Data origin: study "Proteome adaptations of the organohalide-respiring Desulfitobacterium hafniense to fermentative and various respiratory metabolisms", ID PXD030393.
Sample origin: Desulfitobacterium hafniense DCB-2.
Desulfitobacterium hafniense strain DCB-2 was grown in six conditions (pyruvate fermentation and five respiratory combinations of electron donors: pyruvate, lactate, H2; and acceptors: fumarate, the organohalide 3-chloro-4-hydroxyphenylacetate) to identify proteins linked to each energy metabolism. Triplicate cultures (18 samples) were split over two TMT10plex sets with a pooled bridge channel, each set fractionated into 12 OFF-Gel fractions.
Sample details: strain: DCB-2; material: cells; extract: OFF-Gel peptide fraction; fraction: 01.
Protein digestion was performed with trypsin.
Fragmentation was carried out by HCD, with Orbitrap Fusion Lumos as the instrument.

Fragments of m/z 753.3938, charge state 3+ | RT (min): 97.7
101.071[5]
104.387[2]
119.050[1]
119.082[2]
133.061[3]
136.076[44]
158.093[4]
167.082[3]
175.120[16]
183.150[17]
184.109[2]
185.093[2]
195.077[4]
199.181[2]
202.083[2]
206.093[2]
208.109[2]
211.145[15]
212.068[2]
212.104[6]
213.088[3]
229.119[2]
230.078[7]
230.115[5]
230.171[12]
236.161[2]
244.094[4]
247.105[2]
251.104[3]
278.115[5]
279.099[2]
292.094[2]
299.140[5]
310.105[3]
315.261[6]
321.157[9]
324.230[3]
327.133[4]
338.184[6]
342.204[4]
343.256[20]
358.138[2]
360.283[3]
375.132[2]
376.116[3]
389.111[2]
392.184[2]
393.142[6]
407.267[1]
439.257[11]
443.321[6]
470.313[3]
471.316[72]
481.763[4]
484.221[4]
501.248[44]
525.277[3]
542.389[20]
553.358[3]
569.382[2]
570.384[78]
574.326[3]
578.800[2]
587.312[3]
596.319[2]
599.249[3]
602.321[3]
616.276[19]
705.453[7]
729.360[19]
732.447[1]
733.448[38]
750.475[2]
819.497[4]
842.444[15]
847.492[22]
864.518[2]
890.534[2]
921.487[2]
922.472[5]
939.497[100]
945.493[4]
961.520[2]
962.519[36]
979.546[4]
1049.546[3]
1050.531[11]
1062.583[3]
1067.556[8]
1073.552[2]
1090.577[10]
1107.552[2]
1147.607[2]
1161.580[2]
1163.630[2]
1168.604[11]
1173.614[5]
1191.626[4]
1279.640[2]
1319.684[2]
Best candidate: (+229.16)-LQVYNDQTQPLIDYYR
ID confidence: 99%
Mods: a TMT 6/10/11-plex tag on the N-terminus
Elemental formula: C100[13C]4H157N24[15N]O31
Mass error: +0.6 ppm
Matched intensity: 90%
Bonds covered: 15 of 15
Protein match: Adenylate kinase (adk, B8G1Y7)
Protein positions: 172-187
Observed mass: 2257.160 Da
Labelled peaks: 101.071 immonium Q, 136.076 immonium Y, 158.093 y1-17, 175.120 y1, 183.150 internal PL-28, 202.083 internal ND-28, 211.145 internal PL, 212.104 internal QT-18, 229.119 internal ID, 230.078 internal ND, 230.115 internal QT, 230.171 intact tag, 244.094 internal DQ, 251.104 internal DY-28, 278.115 internal YN, 279.099 internal DY, 299.140 internal YY-28, 315.261 a1, 321.157 y2-17, 324.230 internal PLI, 327.133 internal YY, 338.184 y2, 342.204 internal LID, 343.256 b1, 358.138 internal NDQ, 392.184 internal IDY, 393.142 internal YND, 439.257 internal PLID, 443.321 a2, 471.316 b2, 484.221 y3-17, 501.248 y3, 525.277 y8-18^2, 542.389 a3, 553.358 b3-17, 570.384 b3, 599.249 y4-17, 602.321 internal PLIDY, 616.276 y4, 705.453 a4, 729.360 y5, 733.448 b4, 819.497 a5, 842.444 y6, 847.492 b5, 921.487 y7-18, 922.472 y7-17, 939.497 y7, 945.493 b6-17, 962.519 b6, 1049.546 y8-18, 1050.531 y8-17, 1062.583 a7, 1067.556 y8, 1073.552 b7-17, 1090.577 b7, 1163.630 a8, 1168.604 y9, 1173.614 b8-18, 1191.626 b8, 1279.640 y10-17, 1319.684 b9